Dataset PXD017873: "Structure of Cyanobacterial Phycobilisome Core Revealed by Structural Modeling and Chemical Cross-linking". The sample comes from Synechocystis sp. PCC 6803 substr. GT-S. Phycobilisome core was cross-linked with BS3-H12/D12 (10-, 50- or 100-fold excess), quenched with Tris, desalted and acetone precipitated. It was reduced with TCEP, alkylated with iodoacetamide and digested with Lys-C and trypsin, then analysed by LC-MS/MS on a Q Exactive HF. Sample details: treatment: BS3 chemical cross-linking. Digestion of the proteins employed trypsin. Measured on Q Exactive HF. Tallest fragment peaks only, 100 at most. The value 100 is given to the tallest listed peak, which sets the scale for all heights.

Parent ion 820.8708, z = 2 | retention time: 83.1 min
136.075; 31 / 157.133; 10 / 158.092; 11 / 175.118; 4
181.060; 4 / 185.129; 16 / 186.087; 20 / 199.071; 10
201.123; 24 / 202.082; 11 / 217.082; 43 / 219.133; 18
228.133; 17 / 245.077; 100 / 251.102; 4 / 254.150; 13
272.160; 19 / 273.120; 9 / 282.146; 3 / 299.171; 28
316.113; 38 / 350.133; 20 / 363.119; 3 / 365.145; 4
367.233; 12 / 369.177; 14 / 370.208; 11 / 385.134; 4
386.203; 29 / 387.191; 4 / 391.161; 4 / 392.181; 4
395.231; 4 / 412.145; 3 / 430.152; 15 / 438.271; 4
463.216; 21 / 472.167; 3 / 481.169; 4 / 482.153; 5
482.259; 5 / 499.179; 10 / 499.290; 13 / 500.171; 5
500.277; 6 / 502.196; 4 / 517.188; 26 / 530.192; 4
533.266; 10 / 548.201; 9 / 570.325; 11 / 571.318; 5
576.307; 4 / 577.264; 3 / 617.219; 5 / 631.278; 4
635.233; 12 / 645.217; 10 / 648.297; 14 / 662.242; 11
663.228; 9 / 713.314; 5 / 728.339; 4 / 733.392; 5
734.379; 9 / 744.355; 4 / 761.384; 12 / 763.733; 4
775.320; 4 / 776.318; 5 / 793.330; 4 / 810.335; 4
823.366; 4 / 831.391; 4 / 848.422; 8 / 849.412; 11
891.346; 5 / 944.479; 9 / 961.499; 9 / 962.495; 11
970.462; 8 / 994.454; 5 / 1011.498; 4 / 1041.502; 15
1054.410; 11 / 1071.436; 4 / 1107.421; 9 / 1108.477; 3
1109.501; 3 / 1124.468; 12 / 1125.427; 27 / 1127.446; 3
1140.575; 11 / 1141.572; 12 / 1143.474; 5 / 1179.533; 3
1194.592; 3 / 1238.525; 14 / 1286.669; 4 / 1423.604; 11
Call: not identified